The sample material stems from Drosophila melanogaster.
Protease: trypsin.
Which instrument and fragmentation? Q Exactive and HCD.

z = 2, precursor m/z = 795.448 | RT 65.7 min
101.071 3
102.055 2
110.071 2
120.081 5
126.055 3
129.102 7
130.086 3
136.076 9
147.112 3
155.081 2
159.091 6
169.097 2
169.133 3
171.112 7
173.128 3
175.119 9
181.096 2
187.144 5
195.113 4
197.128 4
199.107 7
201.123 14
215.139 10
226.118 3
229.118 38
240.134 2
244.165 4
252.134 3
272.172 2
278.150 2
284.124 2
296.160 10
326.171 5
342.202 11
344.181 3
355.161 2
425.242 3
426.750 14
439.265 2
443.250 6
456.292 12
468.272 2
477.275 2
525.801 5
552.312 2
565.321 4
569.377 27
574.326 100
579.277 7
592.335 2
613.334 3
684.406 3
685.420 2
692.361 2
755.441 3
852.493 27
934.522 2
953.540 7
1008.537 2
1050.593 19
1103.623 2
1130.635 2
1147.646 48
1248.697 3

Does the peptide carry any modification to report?
No, there is none to report.

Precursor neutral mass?
Using (m/z − 1.00728) × 2, the mass is 1588.881 Da.

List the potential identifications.
VELTPPTPADIPAIR (prob. 0.99)

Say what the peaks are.
102.06 → immonium E
169.10 → internal PA
171.11 → internal TP-CO
175.12 → y(1)
181.10 → internal TP-H2O
187.14 → internal LT-CO
195.11 → internal PP
197.13 → internal LT-H2O
199.11 → internal TP
201.12 → a(2)
215.14 → internal LT
229.12 → b(2)
278.15 → internal TPP-H2O
284.12 → internal PAD
296.16 → internal TPP
326.17 → internal DIP
342.20 → b(3)
344.18 → internal ELT
425.24 → b(4)-H2O
426.75 → y(8)++
439.27 → y(4)-NH3
443.25 → b(4)
456.29 → y(4)
468.27 → y(9)-H2O++
477.28 → y(9)++
525.80 → y(10)++
565.32 → y(11)-H2O++
569.38 → y(5)
574.33 → y(11)++
579.28 → internal PPTPAD
684.41 → y(6)
755.44 → y(7)
852.49 → y(8)
953.54 → y(9)
1050.59 → y(10)
1147.65 → y(11)
1248.70 → y(12)

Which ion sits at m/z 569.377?
You are looking at y(5) at m/z 569.377, which corresponds to the last 5 residues (IPAIR), charge 1+.

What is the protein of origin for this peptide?
ATP synthase subunit g (ATPsynG, Q9VKM3), residues 32 to 46.

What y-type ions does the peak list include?
y1, y4, y5, y6, y7, y8, y9, y10, y11 and y12.

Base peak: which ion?
m/z 574.326 is identified as y(11)++, representing the last 11 residues (PPTPADIPAIR), charge 2+.